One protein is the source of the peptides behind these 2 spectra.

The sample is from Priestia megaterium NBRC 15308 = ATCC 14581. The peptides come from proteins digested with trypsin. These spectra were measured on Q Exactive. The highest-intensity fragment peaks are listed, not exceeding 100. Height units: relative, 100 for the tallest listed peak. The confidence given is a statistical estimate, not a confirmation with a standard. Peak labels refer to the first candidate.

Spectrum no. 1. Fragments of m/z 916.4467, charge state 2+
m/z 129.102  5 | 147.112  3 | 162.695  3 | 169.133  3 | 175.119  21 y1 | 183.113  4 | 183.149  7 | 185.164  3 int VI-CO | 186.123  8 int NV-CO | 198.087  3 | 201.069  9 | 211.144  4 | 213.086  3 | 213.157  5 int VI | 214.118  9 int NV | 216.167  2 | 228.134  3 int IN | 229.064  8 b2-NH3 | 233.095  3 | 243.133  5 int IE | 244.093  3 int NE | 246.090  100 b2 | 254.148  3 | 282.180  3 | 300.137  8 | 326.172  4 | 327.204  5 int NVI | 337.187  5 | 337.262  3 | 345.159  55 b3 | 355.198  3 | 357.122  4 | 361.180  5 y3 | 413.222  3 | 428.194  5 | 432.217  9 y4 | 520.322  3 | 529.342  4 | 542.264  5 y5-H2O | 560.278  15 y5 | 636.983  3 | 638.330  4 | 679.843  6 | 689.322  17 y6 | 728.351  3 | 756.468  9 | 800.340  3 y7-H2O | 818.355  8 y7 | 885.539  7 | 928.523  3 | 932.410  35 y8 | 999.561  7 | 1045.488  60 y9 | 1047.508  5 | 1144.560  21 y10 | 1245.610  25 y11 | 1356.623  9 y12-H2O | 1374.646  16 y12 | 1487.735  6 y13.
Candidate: MNVIETVINEEQAGER
Match confidence: 99%

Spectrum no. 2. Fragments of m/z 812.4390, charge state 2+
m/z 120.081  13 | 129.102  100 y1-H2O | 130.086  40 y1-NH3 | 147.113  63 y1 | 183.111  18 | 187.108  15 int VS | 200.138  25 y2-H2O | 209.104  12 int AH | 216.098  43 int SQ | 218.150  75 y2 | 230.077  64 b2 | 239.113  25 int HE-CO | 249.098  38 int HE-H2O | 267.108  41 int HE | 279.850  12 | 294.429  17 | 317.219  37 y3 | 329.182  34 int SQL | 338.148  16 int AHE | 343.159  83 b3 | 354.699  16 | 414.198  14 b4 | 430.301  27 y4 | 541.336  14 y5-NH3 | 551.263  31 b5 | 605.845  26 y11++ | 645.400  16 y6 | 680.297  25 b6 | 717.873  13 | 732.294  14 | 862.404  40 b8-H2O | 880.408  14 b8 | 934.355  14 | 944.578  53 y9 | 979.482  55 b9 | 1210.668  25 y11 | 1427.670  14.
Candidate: NDLAHESLVSQLVAK
Match confidence: 99%

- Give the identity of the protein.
  Pseudouridine synthase (BG04_1177, A0A0B6AFP0).

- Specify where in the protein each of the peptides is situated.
  MNVIETVINEEQAGER (1-16), NDLAHESLVSQLVAK (150-164).

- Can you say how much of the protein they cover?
  31 of 304 residues; coverage 10%.